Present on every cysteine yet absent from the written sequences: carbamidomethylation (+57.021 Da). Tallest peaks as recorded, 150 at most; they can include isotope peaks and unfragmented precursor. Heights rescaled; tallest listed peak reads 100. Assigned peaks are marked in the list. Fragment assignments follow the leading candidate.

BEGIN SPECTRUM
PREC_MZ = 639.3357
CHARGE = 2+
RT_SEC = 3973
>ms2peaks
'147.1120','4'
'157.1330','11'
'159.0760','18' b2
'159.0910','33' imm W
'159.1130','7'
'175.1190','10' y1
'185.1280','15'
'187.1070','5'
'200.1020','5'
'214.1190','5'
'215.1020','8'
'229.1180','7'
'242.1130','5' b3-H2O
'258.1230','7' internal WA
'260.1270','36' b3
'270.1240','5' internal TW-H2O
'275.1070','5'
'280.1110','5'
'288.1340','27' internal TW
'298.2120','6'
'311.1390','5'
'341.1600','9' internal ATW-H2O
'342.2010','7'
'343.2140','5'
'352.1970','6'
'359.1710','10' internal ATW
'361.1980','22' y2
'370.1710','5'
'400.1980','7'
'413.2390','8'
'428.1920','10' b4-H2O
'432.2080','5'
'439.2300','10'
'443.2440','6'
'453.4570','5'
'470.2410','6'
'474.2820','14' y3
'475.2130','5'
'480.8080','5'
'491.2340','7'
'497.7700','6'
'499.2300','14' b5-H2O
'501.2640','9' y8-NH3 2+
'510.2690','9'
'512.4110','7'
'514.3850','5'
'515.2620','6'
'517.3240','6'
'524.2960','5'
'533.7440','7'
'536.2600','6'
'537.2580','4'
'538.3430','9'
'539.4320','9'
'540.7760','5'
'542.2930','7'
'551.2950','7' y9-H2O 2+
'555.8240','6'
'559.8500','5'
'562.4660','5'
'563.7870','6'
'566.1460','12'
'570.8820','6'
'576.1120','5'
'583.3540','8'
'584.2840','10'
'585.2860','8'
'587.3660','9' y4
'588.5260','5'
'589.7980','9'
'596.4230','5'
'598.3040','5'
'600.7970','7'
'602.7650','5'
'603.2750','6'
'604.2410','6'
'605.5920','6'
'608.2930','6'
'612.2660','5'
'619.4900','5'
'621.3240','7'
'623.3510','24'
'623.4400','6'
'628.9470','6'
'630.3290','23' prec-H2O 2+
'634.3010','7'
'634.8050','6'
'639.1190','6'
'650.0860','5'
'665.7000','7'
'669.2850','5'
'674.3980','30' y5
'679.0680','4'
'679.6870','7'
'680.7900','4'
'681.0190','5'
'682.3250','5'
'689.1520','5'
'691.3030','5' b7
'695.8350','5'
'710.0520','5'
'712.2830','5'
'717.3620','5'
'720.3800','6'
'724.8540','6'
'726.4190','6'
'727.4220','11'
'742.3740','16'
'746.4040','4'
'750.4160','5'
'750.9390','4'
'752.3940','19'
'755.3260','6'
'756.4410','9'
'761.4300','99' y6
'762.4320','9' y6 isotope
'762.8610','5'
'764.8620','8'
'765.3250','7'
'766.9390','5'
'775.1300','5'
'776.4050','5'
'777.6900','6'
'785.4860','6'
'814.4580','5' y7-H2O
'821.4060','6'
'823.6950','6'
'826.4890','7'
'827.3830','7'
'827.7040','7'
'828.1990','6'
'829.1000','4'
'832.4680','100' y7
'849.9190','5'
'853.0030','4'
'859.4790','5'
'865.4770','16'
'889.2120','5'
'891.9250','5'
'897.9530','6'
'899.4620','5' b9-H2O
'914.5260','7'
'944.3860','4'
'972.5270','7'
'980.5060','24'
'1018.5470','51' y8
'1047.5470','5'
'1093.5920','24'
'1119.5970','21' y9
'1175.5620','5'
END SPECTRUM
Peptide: SATWASSLLWR 99%
Modified residues: none; Elemental formula: C59H88N16O16; Theoretical neutral mass: 1276.6564 Da; Error: +0.3 ppm; Share of listed intensity explained: 41%; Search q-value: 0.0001; Source protein: Oxidation resistance protein 1 (TGME49_262390, S8F1M2); Protein positions: 84-94; Neutral mass: 1276.657 Da; Order not shown by the fragments: S1-A2
Probably mixed in: LALDLEIATYR (2+), giving 185.13 b2, 298.21 b3, 413.24 b4, 439.23 y3, 510.27 y4, 623.35 y5, 752.39 y6, 865.48 y7, 980.51 y8, 1093.59 y9

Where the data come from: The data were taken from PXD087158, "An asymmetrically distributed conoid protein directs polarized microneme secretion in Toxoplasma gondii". Sample species: Toxoplasma gondii ME49. Proximity-labelling proteomics in Toxoplasma gondii to map protein neighbourhoods of the inner conoid. CF5-TurboID samples were compared with cytosolic TurboID controls, and N- and C-terminal ICAT TurboID fusions were compared with matching controls, with two to three biological replicates each. Experimental condition: extract: streptavidin enrichment of biotinylated proteins, in-gel tryptic digest. Proteolysis was carried out with trypsin.